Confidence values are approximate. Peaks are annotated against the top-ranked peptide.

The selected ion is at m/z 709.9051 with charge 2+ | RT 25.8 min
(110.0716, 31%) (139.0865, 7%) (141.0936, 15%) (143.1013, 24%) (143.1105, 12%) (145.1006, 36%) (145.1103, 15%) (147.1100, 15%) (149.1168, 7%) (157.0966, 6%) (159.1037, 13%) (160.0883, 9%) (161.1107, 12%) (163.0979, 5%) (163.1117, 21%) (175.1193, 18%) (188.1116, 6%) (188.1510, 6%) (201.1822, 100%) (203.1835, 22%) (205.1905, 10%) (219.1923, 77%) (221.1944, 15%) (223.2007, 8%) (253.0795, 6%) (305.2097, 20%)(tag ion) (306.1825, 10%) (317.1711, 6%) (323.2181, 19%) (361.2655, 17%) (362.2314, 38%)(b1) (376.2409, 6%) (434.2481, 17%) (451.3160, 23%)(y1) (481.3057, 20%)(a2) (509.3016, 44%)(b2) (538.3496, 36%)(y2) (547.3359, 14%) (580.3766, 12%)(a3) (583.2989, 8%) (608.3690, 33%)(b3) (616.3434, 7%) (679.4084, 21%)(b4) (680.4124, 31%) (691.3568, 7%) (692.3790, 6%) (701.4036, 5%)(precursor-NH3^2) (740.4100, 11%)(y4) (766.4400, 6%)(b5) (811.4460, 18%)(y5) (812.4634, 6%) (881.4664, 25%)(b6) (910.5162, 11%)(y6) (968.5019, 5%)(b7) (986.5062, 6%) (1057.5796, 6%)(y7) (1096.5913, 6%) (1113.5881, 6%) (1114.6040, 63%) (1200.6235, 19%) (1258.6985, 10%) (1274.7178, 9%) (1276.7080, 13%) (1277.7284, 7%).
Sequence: (+304.21)-GFVASDSK(+304.21)
Confidence: 0.99
Mods: an iTRAQ 8-plex tag on the N-terminus and an iTRAQ 8-plex tag on K8
Calculated mass: 1417.8027 Da
Mass error: -4.9 ppm
Intensity explained: 30%
Bond coverage: 7 of 7
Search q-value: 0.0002
Order taken from the database: none

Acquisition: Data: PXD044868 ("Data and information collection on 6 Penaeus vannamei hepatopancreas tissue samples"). Sample source (organism): Penaeus vannamei. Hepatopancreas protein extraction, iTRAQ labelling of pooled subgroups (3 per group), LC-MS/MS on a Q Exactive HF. The sample: material: hepatopancreas; treatment: white spot syndrome virus infection; time: 12 h post infection. The digest was prepared with trypsin. Tandem mass spectra were obtained on Q Exactive HF.